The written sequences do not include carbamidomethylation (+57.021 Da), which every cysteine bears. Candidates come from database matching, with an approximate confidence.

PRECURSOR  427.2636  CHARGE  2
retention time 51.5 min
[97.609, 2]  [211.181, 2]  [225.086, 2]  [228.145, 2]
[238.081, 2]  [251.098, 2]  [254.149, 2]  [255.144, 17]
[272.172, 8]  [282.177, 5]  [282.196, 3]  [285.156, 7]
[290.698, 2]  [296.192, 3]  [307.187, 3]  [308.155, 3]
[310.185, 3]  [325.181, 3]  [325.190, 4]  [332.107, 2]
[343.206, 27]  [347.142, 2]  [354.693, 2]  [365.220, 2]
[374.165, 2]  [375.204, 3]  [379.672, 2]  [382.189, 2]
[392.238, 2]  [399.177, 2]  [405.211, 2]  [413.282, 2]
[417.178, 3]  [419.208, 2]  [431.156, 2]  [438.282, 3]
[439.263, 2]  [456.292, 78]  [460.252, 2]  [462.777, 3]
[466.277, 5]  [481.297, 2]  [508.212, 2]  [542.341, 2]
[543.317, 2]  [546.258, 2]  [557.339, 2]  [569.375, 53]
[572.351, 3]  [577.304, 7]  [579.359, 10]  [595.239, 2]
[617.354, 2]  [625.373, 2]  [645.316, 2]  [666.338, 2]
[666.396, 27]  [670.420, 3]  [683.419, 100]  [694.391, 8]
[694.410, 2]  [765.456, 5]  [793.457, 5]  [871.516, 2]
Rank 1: AVNILAPR [99%]
Modified residues: none
Explained intensity: 70%
Protein match: Heavy metal tolerance protein (hmt1, Q02592)
Protein positions: 277-284
Precursor neutral mass: 852.513 Da
Assigned peaks: y2-NH3 255.14; y2 272.17; b3 285.16; y3 343.21; y4-H2O 438.28; y4-NH3 439.26; y4 456.29; y5 569.38; y6-NH3 666.40; y6 683.42; y7-NH3 765.46

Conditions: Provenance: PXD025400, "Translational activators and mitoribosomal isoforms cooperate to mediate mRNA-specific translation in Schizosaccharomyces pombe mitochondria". Species sampled: Schizosaccharomyces pombe 927. Sample conditions: material: mitochondria; extract: anti-cMyc immunoprecipitate. Cleaved with trypsin. MS used: timsTOF Pro.